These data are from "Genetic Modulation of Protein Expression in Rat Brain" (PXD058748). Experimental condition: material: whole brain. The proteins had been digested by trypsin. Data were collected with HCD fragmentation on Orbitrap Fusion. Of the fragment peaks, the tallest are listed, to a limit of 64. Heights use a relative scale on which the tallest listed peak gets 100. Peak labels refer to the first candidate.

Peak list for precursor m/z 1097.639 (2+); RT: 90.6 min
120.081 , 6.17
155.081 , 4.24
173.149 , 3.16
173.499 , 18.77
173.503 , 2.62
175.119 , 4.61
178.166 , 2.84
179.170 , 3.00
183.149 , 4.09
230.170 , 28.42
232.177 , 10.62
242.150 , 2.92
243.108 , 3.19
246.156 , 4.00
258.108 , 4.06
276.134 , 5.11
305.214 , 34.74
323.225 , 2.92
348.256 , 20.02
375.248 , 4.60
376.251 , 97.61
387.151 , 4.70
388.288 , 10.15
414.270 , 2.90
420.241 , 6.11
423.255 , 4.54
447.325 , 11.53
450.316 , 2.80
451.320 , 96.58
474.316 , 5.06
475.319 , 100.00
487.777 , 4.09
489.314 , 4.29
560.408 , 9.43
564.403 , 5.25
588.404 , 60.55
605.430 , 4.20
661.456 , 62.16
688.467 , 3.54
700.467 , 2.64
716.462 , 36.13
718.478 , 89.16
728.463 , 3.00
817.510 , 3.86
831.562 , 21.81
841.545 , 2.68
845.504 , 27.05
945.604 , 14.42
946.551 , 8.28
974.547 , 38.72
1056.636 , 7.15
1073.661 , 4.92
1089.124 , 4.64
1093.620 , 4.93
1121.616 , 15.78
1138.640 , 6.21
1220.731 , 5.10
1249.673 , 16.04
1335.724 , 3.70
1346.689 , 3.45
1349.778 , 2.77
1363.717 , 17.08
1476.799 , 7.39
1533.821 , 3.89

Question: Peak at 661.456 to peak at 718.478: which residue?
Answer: The interval measures 57.022 and matches glycine (G), residue mass 57.021.

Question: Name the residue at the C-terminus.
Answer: K, lysine.

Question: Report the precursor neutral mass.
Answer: First m/z − 1.00728, then × 2: 2193.263 Da.

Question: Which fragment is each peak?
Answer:
  451.32 y1 +K[TMTpro]
  564.40 y2 +I
  661.46 y3 +P
  718.48 y4 +G
  831.56 y5 +L
  945.60 y6 +N
  1073.66 y7 +Q
  1220.73 y8 +F
  1349.78 y9 +E
  376.25 b1 +[TMTpro]-A
  475.32 b2 +V
  588.40 b3 +I
  716.46 b4 +Q
  845.50 b5 +E
  974.55 b6 +E
  1121.62 b7 +F
  1249.67 b8 +Q
  1363.72 b9 +N
  1476.80 b10 +L
  1533.82 b11 +G
  700.47 y4-H2O
  1056.64 y7-NH3
  1346.69 b9-NH3
  348.26 a1
  447.33 a2
  560.41 a3
  688.47 a4
  817.51 a5
  946.55 a6
  1093.62 a7
  1335.72 a9
  1089.12 p-NH3++
  155.08 GP internal
  242.15 IQ internal
  243.11 QN internal
  258.11 QE internal
  276.13 FQ internal
  387.15 QEE internal
  120.08 Imm-F
  305.21 cleaved tag

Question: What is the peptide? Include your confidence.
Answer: [TMTpro]-AVIQEEFQNLGPIK[TMTpro]
Confidence in the match: very high

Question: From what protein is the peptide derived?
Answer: Na(+)/dicarboxylate cotransporter 3 (Slc13a3, Q9Z0Z5), residues 324 to 337.

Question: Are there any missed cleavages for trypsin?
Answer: None present.